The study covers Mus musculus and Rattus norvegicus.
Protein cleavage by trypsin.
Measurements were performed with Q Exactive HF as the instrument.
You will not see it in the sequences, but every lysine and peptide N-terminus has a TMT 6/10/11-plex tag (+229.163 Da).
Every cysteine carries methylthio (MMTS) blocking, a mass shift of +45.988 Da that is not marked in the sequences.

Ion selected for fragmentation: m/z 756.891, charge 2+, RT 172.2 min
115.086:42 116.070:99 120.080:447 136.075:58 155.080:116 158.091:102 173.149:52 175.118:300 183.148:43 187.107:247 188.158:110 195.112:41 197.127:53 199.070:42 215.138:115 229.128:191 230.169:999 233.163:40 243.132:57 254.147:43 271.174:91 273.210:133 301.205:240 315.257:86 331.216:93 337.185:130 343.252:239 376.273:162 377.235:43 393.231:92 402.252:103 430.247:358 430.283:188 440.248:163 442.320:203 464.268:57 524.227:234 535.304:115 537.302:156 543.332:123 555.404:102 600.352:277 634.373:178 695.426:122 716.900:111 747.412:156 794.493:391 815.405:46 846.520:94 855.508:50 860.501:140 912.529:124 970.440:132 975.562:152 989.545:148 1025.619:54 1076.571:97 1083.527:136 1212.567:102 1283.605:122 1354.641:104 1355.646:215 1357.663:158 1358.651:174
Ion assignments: 230.169: tag ion, 120.080: imm F, 430.247: b2, 175.118: y1, 600.352: b4, 301.205: b1, 524.227: y4, 747.412: b5, 989.545: b7, 860.501: b6, 1083.527: y9, 273.210: a1, 970.440: y8, 543.332: b3, 402.252: a2, 158.091: y1-NH3, 1212.567: y10, 1076.571: b8, 271.174: y2-NH3
Peptide matches:
1. AELGFLESCLR - 0.99
PTMs: only the fixed ones | Elemental formula: C63[13C]4H110N15[15N]O19S2 | Calculated monoisotopic mass: 1511.7679 Da | Intensity explained: 45% | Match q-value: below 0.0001